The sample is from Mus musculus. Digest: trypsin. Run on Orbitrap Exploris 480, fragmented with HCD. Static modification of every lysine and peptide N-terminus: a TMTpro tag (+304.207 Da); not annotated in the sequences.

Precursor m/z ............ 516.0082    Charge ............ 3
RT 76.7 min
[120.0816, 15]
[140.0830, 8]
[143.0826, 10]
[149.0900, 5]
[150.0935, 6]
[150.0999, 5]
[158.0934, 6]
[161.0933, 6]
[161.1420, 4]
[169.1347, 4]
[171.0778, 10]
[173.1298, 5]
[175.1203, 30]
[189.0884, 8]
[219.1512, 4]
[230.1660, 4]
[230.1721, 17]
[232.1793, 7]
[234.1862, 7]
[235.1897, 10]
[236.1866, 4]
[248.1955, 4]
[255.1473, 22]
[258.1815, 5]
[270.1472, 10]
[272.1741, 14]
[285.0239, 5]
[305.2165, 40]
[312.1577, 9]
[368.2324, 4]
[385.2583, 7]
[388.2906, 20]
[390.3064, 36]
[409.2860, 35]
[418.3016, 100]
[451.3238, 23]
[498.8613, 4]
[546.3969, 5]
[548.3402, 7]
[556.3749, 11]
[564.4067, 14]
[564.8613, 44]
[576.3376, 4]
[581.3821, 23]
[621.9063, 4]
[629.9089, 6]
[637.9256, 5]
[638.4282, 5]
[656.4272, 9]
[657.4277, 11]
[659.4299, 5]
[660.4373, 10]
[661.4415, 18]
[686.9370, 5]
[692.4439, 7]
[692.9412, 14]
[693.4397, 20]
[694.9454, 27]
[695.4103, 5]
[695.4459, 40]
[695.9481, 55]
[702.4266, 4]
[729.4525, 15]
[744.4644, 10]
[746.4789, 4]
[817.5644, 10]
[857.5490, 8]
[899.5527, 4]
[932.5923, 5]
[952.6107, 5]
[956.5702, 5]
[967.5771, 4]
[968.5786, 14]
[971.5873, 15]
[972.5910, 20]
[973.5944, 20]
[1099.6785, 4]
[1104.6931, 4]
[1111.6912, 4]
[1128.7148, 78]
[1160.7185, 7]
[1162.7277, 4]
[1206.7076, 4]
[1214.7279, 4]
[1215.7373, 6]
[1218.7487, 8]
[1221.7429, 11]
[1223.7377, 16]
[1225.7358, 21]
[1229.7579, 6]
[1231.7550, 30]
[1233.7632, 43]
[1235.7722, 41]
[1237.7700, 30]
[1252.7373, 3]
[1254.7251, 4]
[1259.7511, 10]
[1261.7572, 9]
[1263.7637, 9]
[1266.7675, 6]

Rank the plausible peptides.
* IPVDKLPR [99%]

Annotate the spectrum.
y1-NH3 = 158.09; y1 = 175.12; y2-NH3 = 255.15; y2 = 272.17; whole tag = 305.22; PVD internal = 312.16; y3-NH3 = 368.23; y3 = 385.26; a1 = 390.31; y4++ = 409.29; b1 = 418.30; y7++ = 564.86; b5++ = 581.38; b6++ = 637.93; b6++ iso1 = 638.43; b4 = 729.45; PVDK internal = 744.46; y4 = 817.56; PVDKL internal = 857.55; y5 = 932.59; y7-NH3 = 1111.69; y7 = 1128.71

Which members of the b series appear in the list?
b1, b4, b5 and b6.

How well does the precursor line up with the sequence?
Compared with the calculated m/z (516.0039), the error amounts to +8.3 ppm.

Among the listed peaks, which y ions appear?
y1, y2, y3, y4, y5 and y7.

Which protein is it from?
NAD-dependent protein deacylase sirtuin-5, mitochondrial (Sirt5, Q8K2C6), residues 199 to 206.